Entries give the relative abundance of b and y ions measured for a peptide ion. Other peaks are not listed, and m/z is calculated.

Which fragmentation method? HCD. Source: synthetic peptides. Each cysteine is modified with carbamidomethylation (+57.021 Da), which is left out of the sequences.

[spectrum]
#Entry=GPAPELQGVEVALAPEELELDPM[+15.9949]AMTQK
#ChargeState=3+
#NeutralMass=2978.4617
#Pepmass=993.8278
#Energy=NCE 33
147.113 (16) [y1]
155.081 (6) [b2]
226.119 (7) [b3]
376.219 (28) [y3]
411.696 (8) [y7^2+]
452.214 (7) [b5]
507.260 (14) [y4]
565.298 (6) [b6]
578.297 (9) [y5]
693.357 (8) [b7]
725.332 (6) [y6]
822.385 (100) [y7]
824.384 (14) [y14^2+]
937.412 (43) [y8]
978.489 (40) [b10]
1050.496 (25) [y9]
1077.557 (23) [b11]
1115.553 (9) [y20^2+]
1148.595 (44) [b12]
1179.538 (24) [y10]
1261.679 (15) [b13]
1292.622 (12) [y11]
1332.716 (43) [b14]
1421.665 (8) [y12]
1647.760 (22) [y14]

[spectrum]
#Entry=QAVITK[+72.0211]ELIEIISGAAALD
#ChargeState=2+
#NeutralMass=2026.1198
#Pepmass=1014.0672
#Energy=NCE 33
200.103 (41) [b2]
247.129 (28) [y2]
299.171 (48) [b3]
412.255 (20) [b4]
513.303 (15) [b5]
534.819 (54) [b9^2+]
599.340 (92) [b10^2+]
604.294 (7) [y7]
655.882 (50) [b11^2+]
712.424 (16) [b12^2+]
713.419 (18) [b6]
842.462 (58) [b7]
955.546 (74) [b8]
1068.630 (50) [b9]
1185.672 (6) [y12]
1197.672 (100) [b10]
1310.757 (20) [b11]

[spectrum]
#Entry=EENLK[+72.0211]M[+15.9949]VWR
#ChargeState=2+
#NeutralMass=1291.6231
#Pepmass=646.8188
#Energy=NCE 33
175.119 (100) [y1]
259.092 (28) [b2]
361.198 (71) [y2]
373.135 (24) [b3]
404.213 (7) [y5^2+]
460.267 (49) [y3]
460.755 (8) [y6^2+]
486.219 (4) [b4]
607.302 (86) [y4]
686.336 (4) [b5]
807.418 (81) [y5]
920.502 (38) [y6]
1034.545 (30) [y7]

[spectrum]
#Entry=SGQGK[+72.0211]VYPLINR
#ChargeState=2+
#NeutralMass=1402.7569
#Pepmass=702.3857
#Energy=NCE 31
145.061 (15) [b2]
175.119 (77) [y1]
273.119 (15) [b3]
289.162 (15) [y2]
315.166 (8) [b6^2+]
330.141 (34) [b4]
402.246 (12) [y3]
515.330 (10) [y4]
530.257 (23) [b5]
566.330 (1) [y9^2+]
612.383 (89) [y5]
629.325 (9) [b6]
630.359 (5) [y10^2+]
775.446 (100) [y6]
792.389 (3) [b7]
874.515 (74) [y7]
1002.525 (3) [b9]
1074.631 (14) [y8]
1115.609 (1) [b10]
1131.652 (37) [y9]

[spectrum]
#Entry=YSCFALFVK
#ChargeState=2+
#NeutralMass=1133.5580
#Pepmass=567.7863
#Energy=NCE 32
147.113 (85) [y1]
246.181 (54) [y2]
251.103 (66) [b2]
362.723 (2) [y6^2+]
393.250 (77) [y3]
411.133 (9) [b3]
442.739 (15) [y7^2+]
486.255 (3) [y8^2+]
506.334 (42) [y4]
558.202 (1) [b4]
577.371 (69) [y5]
629.239 (4) [b5]
724.439 (84) [y6]
742.323 (3) [b6]
884.470 (100) [y7]
889.391 (1) [b7]
971.502 (91) [y8]
988.460 (1) [b8]

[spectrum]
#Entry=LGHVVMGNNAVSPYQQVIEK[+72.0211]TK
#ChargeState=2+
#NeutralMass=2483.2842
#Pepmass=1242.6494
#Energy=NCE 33
248.160 (11) [y2]
308.172 (100) [b3]
407.240 (66) [b4]
448.277 (23) [y3]
506.309 (49) [b5]
577.319 (26) [y4]
637.349 (26) [b6]
690.403 (16) [y5]
694.370 (8) [b7]
789.472 (11) [y6]
808.413 (6) [b8]
917.530 (6) [y7]
922.456 (15) [b9]
993.493 (20) [b10]
1045.589 (8) [y8]
1092.562 (25) [b11]
1179.594 (15) [b12]
1305.705 (32) [y10]
1392.737 (37) [y11]
1491.805 (9) [y12]
1562.842 (6) [y13]
1790.928 (4) [y15]
1847.950 (7) [y16]
1978.990 (6) [y17]

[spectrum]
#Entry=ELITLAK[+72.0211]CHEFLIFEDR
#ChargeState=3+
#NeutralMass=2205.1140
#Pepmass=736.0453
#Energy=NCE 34
175.119 (100) [y1]
243.134 (91) [b2]
290.146 (27) [y2]
419.188 (19) [y3]
421.255 (29) [b7^2+]
566.257 (41) [y4]
679.341 (23) [y5]
707.855 (23) [b11^2+]
792.425 (27) [y6]
820.939 (27) [b13^2+]
939.493 (41) [y7]
1068.536 (36) [y8]
1205.595 (37) [y9]